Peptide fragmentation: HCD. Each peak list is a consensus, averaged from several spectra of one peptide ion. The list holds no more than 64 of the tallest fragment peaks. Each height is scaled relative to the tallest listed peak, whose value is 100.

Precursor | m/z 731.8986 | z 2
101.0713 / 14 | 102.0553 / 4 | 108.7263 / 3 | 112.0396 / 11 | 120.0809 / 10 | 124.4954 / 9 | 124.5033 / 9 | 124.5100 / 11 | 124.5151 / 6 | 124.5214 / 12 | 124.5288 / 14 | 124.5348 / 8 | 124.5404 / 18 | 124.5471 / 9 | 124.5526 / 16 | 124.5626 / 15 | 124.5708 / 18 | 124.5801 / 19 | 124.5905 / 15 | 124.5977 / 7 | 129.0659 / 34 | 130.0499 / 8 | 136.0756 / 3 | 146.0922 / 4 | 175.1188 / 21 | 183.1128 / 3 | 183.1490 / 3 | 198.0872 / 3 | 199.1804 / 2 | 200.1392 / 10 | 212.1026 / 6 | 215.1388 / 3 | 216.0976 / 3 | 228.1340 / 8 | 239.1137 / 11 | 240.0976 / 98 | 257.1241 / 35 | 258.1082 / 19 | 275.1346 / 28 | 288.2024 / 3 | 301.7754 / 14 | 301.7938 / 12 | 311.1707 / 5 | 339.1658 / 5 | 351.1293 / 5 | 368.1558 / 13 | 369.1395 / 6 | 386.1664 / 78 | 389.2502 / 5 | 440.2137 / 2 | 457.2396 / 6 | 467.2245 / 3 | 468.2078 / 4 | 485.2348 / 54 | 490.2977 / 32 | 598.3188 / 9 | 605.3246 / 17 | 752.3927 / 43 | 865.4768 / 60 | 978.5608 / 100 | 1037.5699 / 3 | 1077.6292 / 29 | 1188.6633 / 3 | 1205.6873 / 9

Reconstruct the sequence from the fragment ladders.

For the precursor at m/z 731.8986 in charge state 2+, the neutral mass is 1461.783 Da.

y series, read from the C-terminus, starting from water plus a proton (19.018):
y1 175.1188: +156.1010 = R
y2 288.2024: +113.0836 = L/I
y3 389.2502: +101.0478 = T
y4 490.2977: +101.0475 = T
y5 605.3246: +115.0269 = D
y6 752.3927: +147.0681 = F
y7 865.4768: +113.0841 = L/I
y8 978.5608: +113.0840 = L/I
y9 1077.6292: +99.0684 = V
y10 1205.6873: +128.0581 = Q
From: last y ion; to: whole peptide (MH+); difference: 257.10 = possibly A + W, or E + Q

We read the b series from the N-terminus, starting from a proton (1.007):
b1 130.0499: +129.0426 = tentatively E
b2 258.1082: +128.0583 = Q
b3 386.1664: +128.0582 = Q
b4 485.2348: +99.0684 = V
b5 598.3188: +113.0840 = L/I

What the steps support is {129.0426}QQVLLFDTTLR; they leave the rest open. Any L could be I.

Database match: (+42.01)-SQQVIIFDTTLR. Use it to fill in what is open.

129.0426 Da is (+42.01)-S, whose residues add up to 129.043.
Its calculated mass is 1461.783 Da, and the precursor gives 1461.783.

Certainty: near certain
Fragment matches:
101.0713: Q immonium
102.0553: a1
120.0809: F immonium
130.0499: b1
175.1188: y1
200.1392: int(QV-CO)
215.1388: int(TL)
228.1340: int(QV)
240.0976: b2-H2O
257.1241: int(QQ)
258.1082: b2
288.2024: y2
368.1558: b3-H2O
369.1395: b3-NH3
386.1664: b3
389.2502: y3
457.2396: a4
467.2245: b4-H2O
468.2078: b4-NH3
485.2348: b4
490.2977: y4
598.3188: b5
605.3246: y5
752.3927: y6
865.4768: y7
978.5608: y8
1077.6292: y9
1188.6633: y10-NH3
1205.6873: y10